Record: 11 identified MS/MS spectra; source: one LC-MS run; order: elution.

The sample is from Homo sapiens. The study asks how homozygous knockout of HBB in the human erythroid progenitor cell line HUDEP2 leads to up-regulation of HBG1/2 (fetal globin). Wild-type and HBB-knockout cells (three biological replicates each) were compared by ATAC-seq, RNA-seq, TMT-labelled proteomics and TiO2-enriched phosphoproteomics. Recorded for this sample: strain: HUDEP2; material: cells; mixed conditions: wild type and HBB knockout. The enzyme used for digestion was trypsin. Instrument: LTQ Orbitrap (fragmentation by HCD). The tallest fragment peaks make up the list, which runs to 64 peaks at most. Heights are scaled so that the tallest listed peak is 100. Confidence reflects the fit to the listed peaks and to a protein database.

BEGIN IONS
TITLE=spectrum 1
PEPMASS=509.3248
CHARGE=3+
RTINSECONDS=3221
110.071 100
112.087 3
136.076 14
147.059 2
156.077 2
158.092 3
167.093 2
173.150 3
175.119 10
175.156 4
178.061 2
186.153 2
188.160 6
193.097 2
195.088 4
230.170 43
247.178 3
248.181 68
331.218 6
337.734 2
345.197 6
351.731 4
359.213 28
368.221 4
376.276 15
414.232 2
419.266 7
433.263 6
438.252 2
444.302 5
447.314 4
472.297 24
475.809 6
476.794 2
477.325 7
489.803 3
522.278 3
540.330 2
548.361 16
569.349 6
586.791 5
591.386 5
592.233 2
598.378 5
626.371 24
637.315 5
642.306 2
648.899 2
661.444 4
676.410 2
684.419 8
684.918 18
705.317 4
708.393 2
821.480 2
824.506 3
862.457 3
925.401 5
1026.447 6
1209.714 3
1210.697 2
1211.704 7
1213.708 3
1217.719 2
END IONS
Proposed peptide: [TMT6plex]-DK[TMT6plex]YITAK[TMT6plex]
Estimated probability: 90%
Alternatives: none close
PTMs: a TMT 6/10/11-plex tag on the N-terminus, a TMT 6/10/11-plex tag on K2 and a TMT 6/10/11-plex tag on K7
Elemental formula: C62[13C]12H123N12[15N]3O18
Mass error: +2.7 ppm
Share of listed intensity explained: 23%
Residues the ladder does not order: none
What each peak is:
136.076  imm Y
230.170  intact tag
345.197  b1
351.731  b2++
376.276  y1
433.263  b3++
447.314  y2
489.803  b4++
540.330  b5++
548.361  y3
591.386  y6++
661.444  y4
824.506  y5

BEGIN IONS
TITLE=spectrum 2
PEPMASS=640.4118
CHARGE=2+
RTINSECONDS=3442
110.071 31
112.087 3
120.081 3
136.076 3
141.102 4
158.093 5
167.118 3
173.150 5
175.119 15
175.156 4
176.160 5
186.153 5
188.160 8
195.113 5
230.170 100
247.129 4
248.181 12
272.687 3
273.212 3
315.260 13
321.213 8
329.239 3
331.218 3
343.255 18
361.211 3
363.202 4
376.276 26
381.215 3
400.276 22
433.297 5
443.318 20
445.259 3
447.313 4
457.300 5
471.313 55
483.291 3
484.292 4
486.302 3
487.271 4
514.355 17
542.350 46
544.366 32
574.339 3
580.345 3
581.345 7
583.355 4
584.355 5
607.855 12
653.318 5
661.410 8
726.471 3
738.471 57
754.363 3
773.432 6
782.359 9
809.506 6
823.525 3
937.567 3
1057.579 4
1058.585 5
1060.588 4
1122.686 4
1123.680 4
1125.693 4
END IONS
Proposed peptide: [TMT6plex]-LGAAPPPAK[TMT6plex]
Estimated probability: 99%
Alternatives: none close
PTMs: a TMT 6/10/11-plex tag on the N-terminus and a TMT 6/10/11-plex tag on K9
Elemental formula: C54[13C]8H104N12[15N]2O14
Mass error: +1.9 ppm
Share of listed intensity explained: 64%
Residues the ladder does not order: none
What each peak is:
167.118  internal PP-CO
195.113  internal PP
230.170  intact tag
315.260  a1
321.213  y4++
343.255  b1
363.202  internal APPP
376.276  y1
400.276  b2
443.318  a3
447.313  y2
471.313  b3
514.355  a4
542.350  b4
544.366  y3
738.471  y5
809.506  y6
937.567  y8

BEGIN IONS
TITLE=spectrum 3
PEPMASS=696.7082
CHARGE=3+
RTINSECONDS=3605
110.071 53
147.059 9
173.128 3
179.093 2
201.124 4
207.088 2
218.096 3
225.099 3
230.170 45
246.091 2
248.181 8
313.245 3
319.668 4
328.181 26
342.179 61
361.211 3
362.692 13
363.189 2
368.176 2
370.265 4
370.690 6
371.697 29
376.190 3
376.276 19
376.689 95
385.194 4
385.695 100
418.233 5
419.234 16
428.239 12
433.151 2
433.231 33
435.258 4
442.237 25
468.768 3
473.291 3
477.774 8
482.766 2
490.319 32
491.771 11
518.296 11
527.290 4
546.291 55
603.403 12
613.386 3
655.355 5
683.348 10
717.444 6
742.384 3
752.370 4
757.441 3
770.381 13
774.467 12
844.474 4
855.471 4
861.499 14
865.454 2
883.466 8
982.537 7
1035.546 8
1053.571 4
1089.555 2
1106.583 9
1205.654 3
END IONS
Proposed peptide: [+229.1629]-MGQHSLVAC[+71.0371]SGNLNK[+229.1629]
Estimated probability: 90%
Alternatives: none close
What each peak is:
110.071  imm H
173.128  internal SL-CO
201.124  internal SL
207.088  internal HS-H2O
218.096  internal AC[+71.0371]-CO
225.099  internal HS
230.170  intact tag
246.091  internal AC[+71.0371]
342.179  b4++
361.211  b1
376.276  y1
376.689  b5-H2O++
385.695  b5++
418.233  b2
433.151  internal C[+71.0371]SGN
433.231  b6-H2O++
442.237  b6++
473.291  y2-NH3
482.766  b7-H2O++
490.319  y2
491.771  b7++
518.296  a3
527.290  b8++
546.291  b3
603.403  y3
655.355  a4
683.348  b4
717.444  y4
742.384  a5
752.370  b5-H2O
757.441  y5-NH3
770.381  b5
774.467  y5
844.474  y6-NH3
855.471  a6
861.499  y6
865.454  b6-H2O
883.466  b6
982.537  b7
1035.546  y7
1053.571  b8
1089.555  y8-NH3
1106.583  y8
1205.654  y9

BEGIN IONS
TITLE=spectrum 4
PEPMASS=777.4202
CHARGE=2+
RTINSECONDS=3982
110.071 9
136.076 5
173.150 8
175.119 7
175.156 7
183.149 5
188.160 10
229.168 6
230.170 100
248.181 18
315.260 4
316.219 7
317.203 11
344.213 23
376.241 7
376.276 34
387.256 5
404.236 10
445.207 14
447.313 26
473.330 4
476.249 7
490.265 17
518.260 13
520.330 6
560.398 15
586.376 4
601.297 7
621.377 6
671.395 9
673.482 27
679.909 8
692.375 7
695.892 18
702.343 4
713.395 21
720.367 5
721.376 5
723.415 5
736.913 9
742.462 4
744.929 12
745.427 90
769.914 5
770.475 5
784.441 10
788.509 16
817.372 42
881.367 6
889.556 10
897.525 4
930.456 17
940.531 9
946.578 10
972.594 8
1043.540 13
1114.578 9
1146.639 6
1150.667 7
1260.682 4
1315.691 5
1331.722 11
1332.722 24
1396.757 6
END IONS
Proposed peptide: [+229.1629]-NC[+71.0371]M[+15.9949]TDLLAK[+229.1629]
Estimated probability: 90%
Alternatives: none close
What each peak is:
230.170  intact tag
316.219  a1
344.213  b1
376.276  y1
447.313  y2
490.265  a2
518.260  b2
560.398  y3
601.297  b3-CH4SO
673.482  y4
702.343  b4-CH4SO
745.427  parent-CH4SO++
788.509  y5
817.372  b5-CH4SO
881.367  b5
889.556  y6
930.456  b6-CH4SO
972.594  y7-CH4SO
1043.540  b7-CH4SO
1114.578  b8-CH4SO
1146.639  y8-CH4SO

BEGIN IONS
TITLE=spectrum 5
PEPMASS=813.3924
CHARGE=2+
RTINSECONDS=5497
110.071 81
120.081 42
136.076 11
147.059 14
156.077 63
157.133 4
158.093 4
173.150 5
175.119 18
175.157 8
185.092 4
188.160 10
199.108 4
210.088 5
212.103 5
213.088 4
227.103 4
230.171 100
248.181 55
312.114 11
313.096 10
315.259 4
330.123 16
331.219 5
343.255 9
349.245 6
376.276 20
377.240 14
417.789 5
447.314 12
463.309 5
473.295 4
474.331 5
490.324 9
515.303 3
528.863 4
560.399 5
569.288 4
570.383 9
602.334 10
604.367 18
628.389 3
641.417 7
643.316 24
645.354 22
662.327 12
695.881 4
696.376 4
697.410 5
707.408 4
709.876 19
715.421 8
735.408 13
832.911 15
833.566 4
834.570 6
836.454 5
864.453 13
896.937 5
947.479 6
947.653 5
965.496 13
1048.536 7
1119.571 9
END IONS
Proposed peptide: [+229.1629]-FLNMETM[+15.9949]ALC[+71.0371]H
Estimated probability: 90%
Alternatives: none close
What each peak is:
110.071  imm H
120.081  imm F
156.077  y1
230.171  intact tag
312.114  y2-H2O
330.123  y2
349.245  a1
377.240  b1
490.324  b2
604.367  b3
707.408  a4
735.408  b4
836.454  a5
864.453  b5
947.479  b6-H2O
965.496  b6
1048.536  b7-CH4SO
1119.571  b8-CH4SO

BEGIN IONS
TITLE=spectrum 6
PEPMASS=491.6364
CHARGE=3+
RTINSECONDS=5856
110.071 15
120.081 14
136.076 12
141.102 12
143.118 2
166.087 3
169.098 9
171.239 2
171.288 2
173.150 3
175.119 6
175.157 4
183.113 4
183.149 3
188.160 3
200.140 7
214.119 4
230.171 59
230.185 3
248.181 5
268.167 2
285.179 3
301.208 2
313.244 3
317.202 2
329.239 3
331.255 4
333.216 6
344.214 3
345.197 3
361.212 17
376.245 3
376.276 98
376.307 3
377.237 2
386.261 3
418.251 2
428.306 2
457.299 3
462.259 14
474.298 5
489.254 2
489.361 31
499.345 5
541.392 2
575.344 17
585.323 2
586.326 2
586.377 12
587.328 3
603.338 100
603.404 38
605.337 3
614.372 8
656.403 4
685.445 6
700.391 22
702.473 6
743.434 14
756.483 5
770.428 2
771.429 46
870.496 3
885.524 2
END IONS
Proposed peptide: [TMT6plex]-MELPAVNLK[TMT6plex]
Estimated probability: 98%
Alternatives: none close
PTMs: a TMT 6/10/11-plex tag on the N-terminus and a TMT 6/10/11-plex tag on K9
Elemental formula: C61[13C]8H119N13[15N]2O17S
Mass error: +2.4 ppm
Share of listed intensity explained: 75%
Residues the ladder does not order: E2-L3
What each peak is:
141.102  internal PA-CO
169.098  internal PA
214.119  internal VN
230.171  intact tag
268.167  internal PAV
333.216  a1
361.212  b1
376.276  y1
462.259  a2
489.361  y2
575.344  a3
585.323  b3-H2O
586.377  y3-NH3
603.338  b3
603.404  y3
685.445  y4-NH3
700.391  b4
702.473  y4
743.434  a5
756.483  y5-NH3
771.429  b5
870.496  b6

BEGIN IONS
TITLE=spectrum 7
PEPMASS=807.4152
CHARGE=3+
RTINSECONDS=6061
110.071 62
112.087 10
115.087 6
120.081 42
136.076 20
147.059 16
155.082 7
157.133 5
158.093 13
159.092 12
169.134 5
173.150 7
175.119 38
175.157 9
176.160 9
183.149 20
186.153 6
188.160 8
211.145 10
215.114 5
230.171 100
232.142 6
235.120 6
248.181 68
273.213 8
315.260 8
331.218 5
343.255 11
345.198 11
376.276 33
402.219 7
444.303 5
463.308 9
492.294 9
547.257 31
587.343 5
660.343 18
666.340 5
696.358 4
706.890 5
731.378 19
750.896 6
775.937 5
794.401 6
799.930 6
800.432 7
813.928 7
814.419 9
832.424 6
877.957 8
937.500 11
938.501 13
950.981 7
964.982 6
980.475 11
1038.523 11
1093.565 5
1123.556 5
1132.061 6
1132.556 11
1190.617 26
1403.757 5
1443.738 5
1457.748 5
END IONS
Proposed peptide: [+229.1629]-DSDLATQNRPLWQC[+71.0371]FLGR
Estimated probability: 90%
Alternatives: none close
What each peak is:
112.087  imm R-NH3
120.081  imm F
158.093  y1-NH3
159.092  imm W
175.119  y1
215.114  y2-NH3
230.171  intact tag
232.142  y2
345.198  b1
492.294  y4
547.257  b3
660.343  b4
666.340  y5
731.378  b5
794.401  y6
813.928  b12++
814.419  b6-H2O
832.424  b6
877.957  b13++
937.500  y15++
964.982  b14++
980.475  y7
1038.523  b15++
1093.565  y8
1190.617  y9
1443.738  y11-NH3

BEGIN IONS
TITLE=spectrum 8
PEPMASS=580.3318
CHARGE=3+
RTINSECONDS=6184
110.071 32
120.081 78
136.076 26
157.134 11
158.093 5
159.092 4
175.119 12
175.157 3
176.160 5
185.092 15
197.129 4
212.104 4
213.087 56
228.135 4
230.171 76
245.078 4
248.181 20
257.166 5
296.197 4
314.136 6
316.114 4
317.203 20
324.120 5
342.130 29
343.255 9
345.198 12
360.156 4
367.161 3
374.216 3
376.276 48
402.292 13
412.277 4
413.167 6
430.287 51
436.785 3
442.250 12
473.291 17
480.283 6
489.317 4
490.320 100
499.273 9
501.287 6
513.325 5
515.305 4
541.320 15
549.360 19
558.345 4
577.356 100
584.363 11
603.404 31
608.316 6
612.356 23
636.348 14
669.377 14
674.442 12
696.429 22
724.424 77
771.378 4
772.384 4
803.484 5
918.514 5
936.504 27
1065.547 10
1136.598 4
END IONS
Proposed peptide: [TMT6plex]-SLFFPDEAINK[TMT6plex]
Estimated probability: 99%
Alternatives: none close
PTMs: a TMT 6/10/11-plex tag on the N-terminus and a TMT 6/10/11-plex tag on K11
Elemental formula: C76[13C]8H129N15[15N]2O22
Mass error: +1.6 ppm
Share of listed intensity explained: 73%
Residues the ladder does not order: none
What each peak is:
120.081  imm F
185.092  internal PD-CO
213.087  internal PD
228.135  internal IN
230.171  intact tag
245.078  internal DE
316.114  internal DEA
317.203  b1
324.120  internal PDE-H2O
342.130  internal PDE
360.156  internal FPD
376.276  y1
402.292  a2
412.277  b2-H2O
413.167  internal PDEA
430.287  b2
473.291  y2-NH3
490.320  y2
549.360  a3
577.356  b3
603.404  y3
674.442  y4
696.429  a4
724.424  b4
803.484  y5
918.514  y6
936.504  b6
1065.547  b7

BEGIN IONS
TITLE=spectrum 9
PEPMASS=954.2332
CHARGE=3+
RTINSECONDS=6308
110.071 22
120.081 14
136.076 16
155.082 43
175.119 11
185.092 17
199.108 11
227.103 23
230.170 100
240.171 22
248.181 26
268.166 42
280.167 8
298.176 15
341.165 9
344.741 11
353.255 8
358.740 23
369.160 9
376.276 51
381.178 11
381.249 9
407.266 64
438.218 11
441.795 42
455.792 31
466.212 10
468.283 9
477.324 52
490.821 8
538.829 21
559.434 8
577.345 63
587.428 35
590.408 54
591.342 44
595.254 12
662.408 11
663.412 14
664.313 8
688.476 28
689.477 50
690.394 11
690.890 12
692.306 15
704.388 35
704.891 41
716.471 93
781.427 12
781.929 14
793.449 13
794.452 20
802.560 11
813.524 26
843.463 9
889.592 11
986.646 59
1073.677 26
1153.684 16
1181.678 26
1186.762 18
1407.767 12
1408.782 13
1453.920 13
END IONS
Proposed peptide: [+229.1629]-K[+229.1629]EPPPC[+71.0371]PEPGILSPSIVLTK[+229.1629]
Estimated probability: 90%
Alternatives: none close
What each peak is:
155.082  internal PG
185.092  internal SP
199.108  internal EP-CO
227.103  internal EP
230.170  intact tag
268.166  internal PGI
280.167  internal LSP-H2O
298.176  internal LSP
358.740  b2++
369.160  internal PPC[+71.0371]
376.276  y1
381.178  internal PEPG
381.249  internal PGIL
407.266  b3++
455.792  b4++
466.212  internal PPPC[+71.0371]
468.283  internal PGILS
477.324  y2
559.434  a1
587.428  b1
590.408  y3
591.342  b6++
595.254  internal PPC[+71.0371]PE
688.476  a2
689.477  y4
692.306  internal PPPC[+71.0371]PE
704.388  b8++
704.891  b8++ iso1
716.471  b2
781.427  b10++
781.929  b10++ iso1
802.560  y5
813.524  b3
889.592  y6
986.646  y7
1073.677  y8
1153.684  a6
1181.678  b6
1186.762  y9
1407.767  b8
1408.782  b8 iso1
1453.920  y12

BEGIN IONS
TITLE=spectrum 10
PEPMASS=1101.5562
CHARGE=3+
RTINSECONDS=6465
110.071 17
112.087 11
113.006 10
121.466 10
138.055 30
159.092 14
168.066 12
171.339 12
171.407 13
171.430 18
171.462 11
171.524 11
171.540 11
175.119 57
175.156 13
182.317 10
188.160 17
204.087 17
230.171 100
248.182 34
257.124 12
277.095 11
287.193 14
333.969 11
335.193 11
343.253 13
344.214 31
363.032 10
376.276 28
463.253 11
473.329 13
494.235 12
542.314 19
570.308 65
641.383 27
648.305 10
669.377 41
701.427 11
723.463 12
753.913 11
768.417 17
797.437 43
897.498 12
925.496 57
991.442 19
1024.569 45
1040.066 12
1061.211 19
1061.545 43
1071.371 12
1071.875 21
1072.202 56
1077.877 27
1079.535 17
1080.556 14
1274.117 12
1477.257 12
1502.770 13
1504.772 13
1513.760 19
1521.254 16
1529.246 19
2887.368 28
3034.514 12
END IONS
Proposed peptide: [+229.1629]-GGPEVQQVPAGERPLWFIC[+71.0371]SGM[+15.9949]GTQWR
Estimated probability: 90%
Alternatives: none close
What each peak is:
112.087  imm R-NH3
159.092  imm W
175.119  y1
230.171  intact tag
287.193  b1
344.214  b2
542.314  a4
570.308  b4
641.383  a5
669.377  b5
797.437  b6
897.498  a7
925.496  b7
1024.569  b8

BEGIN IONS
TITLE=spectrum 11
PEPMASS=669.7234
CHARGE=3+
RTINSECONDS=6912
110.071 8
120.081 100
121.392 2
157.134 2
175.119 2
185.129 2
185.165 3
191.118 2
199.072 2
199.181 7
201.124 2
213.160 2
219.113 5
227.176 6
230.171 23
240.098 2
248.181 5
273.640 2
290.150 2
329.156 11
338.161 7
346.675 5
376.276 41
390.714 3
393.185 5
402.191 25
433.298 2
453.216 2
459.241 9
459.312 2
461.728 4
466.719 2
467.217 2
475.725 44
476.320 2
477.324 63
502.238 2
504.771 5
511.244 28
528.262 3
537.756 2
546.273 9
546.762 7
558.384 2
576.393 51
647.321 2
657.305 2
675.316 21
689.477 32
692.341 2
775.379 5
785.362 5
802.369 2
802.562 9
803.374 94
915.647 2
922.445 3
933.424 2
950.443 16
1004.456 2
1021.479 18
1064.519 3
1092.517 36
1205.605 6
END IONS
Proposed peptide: [TMT6plex]-NDSEQFAALLLVTK[TMT6plex]
Estimated probability: 99%
Alternatives: none close
PTMs: a TMT 6/10/11-plex tag on the N-terminus and a TMT 6/10/11-plex tag on K14
Elemental formula: C85[13C]8H153N19[15N]2O27
Mass error: +1.5 ppm
Share of listed intensity explained: 77%
Residues the ladder does not order: N1-D2
What each peak is:
120.081  imm F
157.134  internal AL-CO
185.129  internal AL
185.165  internal LV-CO
191.118  internal FA-CO
199.181  internal LL-CO
201.124  internal VT
213.160  internal LV
219.113  internal FA
227.176  internal LL
230.171  intact tag
290.150  internal FAA
376.276  y1
459.241  b2
459.312  y2-H2O
477.324  y2
528.262  b3-H2O
546.273  b3
558.384  y3-H2O
576.393  y3
647.321  a4
657.305  b4-H2O
675.316  b4
689.477  y4
775.379  a5
785.362  b5-H2O
802.562  y5
803.374  b5
915.647  y6
922.445  a6
933.424  b6-NH3
950.443  b6
1004.456  b7-NH3
1021.479  b7
1064.519  a8
1092.517  b8
1205.605  b9